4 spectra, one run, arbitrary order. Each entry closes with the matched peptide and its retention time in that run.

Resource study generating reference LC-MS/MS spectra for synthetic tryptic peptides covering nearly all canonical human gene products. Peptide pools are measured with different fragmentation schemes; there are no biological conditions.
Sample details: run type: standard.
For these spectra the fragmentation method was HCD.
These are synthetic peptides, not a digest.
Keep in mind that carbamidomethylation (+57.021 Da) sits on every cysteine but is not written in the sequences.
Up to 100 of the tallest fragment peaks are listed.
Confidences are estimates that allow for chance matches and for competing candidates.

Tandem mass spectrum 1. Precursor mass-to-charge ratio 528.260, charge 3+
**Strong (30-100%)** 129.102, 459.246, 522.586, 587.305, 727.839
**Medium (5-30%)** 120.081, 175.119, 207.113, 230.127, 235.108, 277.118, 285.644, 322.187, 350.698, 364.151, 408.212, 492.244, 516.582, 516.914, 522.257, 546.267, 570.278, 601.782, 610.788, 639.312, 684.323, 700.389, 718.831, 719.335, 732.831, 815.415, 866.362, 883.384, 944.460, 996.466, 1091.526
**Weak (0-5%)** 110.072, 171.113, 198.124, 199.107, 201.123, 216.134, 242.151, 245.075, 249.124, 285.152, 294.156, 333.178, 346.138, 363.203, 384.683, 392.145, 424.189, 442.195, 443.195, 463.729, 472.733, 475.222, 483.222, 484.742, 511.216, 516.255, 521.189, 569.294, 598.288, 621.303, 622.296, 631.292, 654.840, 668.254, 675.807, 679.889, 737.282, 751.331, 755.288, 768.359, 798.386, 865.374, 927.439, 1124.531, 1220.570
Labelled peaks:
175.119  y1
322.187  y2
459.246  y3
230.127  y3²⁺
587.305  y4
294.156  y4²⁺
700.389  y5
350.698  y5²⁺
815.415  y6
408.212  y6²⁺
944.460  y7
472.733  y7²⁺
1091.526  y8
546.267  y8²⁺
1220.570  y9
610.788  y9²⁺
684.323  y10²⁺
727.839  y11²⁺
216.134  b2
363.203  b3
492.244  b4
639.312  b5
768.359  b6
384.683  b6²⁺
883.384  b7
442.195  b7²⁺
996.466  b8
1124.531  b9
631.292  b10²⁺
569.294  y4-H2O
570.278  y4-NH3
285.644  y4-NH3²⁺
798.386  y6-NH3
927.439  y7-NH3
463.729  y7-H2O²⁺
601.782  y9-H2O²⁺
675.807  y10-NH3²⁺
718.831  y11-H2O²⁺
198.124  b2-H2O
199.107  b2-NH3
475.222  b4-NH3
621.303  b5-H2O
751.331  b6-NH3
865.374  b7-H2O
866.362  b7-NH3
522.257  precursor-H2O³⁺
522.586  precursor-NH3³⁺
207.113  int SF-CO
235.108  int SF
242.151  int IQ
245.075  int ED
249.124  int FE-CO
277.118  int FE
346.138  int SFE-H2O
364.151  int SFE
392.145  int FED
424.189  int FEF
511.216  int SFEF
521.189  int EFED
110.072  Imm-H
120.081  Imm-F
719.335  y11-H2O²⁺+i
Best hit: KSFEFEDIQHFR
Confidence in the match: very high
Recorded at 34.6 min

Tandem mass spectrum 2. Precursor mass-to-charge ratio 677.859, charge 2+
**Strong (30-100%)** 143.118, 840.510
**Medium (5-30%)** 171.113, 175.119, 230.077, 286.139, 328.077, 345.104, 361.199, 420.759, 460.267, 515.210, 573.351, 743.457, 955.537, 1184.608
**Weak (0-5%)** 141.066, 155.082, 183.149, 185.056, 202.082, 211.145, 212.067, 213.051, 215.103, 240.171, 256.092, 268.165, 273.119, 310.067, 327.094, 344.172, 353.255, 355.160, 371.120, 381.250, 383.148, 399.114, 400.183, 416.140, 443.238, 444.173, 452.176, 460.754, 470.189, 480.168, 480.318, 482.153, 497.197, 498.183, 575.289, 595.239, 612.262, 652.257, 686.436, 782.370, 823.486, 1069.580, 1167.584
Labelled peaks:
175.119  y1
361.199  y2
460.267  y3
573.351  y4
686.436  y5
743.457  y6
840.510  y7
420.759  y7²⁺
955.537  y8
1069.580  y9
1184.608  y10
171.113  b2
286.139  b3
400.183  b4
515.210  b5
612.262  b6
782.370  b8
344.172  y2-NH3
443.238  y3-NH3
823.486  y7-NH3
1167.584  y10-NH3
497.197  b5-H2O
498.183  b5-NH3
595.239  b6-NH3
652.257  b7-NH3
143.118  a2
155.082  int PG
202.082  int DN-CO
215.103  int VD
230.077  int DN
268.165  int PGI
345.104  int DND
381.250  int PGII
444.173  int VDND
480.318  int PGIIV
Best hit: AVDNDPGIIVWR
Confidence in the match: very high
Recorded at 41.7 min

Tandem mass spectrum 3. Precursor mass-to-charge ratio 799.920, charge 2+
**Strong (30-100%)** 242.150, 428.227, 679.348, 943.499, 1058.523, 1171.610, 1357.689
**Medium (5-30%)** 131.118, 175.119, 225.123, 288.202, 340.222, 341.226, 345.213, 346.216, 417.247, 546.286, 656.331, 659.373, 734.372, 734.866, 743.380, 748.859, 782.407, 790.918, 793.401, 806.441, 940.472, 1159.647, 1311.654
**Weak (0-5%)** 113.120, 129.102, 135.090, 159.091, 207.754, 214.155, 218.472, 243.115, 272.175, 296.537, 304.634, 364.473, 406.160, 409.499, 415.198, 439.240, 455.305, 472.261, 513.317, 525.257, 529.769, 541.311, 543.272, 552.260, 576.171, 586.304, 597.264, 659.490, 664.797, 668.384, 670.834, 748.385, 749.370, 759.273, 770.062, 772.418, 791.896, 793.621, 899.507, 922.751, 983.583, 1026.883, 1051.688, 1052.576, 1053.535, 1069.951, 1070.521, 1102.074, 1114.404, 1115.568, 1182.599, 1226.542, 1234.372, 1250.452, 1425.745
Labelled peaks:
175.119  y1
288.202  y2
417.247  y3
546.286  y4
659.373  y5
806.441  y6
943.499  y7
472.261  y7²⁺
1058.523  y8
529.769  y8²⁺
1171.610  y9
586.304  y9²⁺
1357.689  y10
679.348  y10²⁺
743.380  y11²⁺
242.150  b2
428.227  b3
541.311  b4
656.331  b5
793.401  b6
940.472  b7
1053.535  b8
1182.599  b9
1311.654  b10
670.834  y10-NH3²⁺
734.372  y11-H2O²⁺
734.866  y11-NH3²⁺
225.123  b2-NH3
214.155  a2
513.317  a4
790.918  precursor-H2O²⁺
415.198  int WID
552.260  int WIDH
159.091  Imm-W
Best hit: IQWIDHFIEELR
Confidence in the match: very high
Recorded at 53.5 min

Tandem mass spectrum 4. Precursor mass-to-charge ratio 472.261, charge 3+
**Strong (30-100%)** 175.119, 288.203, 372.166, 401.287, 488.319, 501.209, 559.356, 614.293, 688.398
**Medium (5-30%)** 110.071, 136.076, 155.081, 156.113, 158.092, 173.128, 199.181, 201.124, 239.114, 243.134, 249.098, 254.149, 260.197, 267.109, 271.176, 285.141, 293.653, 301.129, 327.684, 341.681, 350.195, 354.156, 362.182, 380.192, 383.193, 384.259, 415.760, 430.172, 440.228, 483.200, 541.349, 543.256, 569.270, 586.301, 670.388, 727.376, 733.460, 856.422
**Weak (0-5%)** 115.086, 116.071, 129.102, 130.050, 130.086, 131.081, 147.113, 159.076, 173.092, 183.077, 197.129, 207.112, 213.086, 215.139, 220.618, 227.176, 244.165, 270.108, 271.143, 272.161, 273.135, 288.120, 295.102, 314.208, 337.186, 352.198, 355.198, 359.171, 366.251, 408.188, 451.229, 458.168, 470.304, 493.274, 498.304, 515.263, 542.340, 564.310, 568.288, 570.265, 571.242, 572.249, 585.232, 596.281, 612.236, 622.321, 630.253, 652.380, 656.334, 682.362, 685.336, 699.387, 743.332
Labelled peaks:
175.119  y1
288.203  y2
401.287  y3
488.319  y4
559.356  y5
688.398  y6
372.166  b3
501.209  b4
614.293  b5
727.376  b6
856.422  b7
158.092  y1-NH3
271.176  y2-NH3
384.259  y3-NH3
470.304  y4-H2O
541.349  y5-H2O
670.388  y6-H2O
354.156  b3-H2O
483.200  b4-H2O
596.281  b5-H2O
207.112  a2
586.301  a5
131.081  int AS-CO
159.076  int AS
173.128  int SL-CO
199.181  int LL-CO
201.124  int SL
215.139  int EL-CO
227.176  int LL
239.114  int HE-CO
243.134  int EL
249.098  int HE-H2O
254.149  int ASL-H2O
267.109  int HE
270.108  int EAS-H2O
272.161  int ASL
273.135  int YH-CO
288.120  int EAS
301.129  int YH
314.208  int SLL
362.182  int HEL-H2O
380.192  int HEL
430.172  int YHE
493.274  int HELL
543.256  int YHEL
110.071  Imm-H
136.076  Imm-Y
Best hit: AYHELLEASLLR
Confidence in the match: very high
Recorded at 39.7 min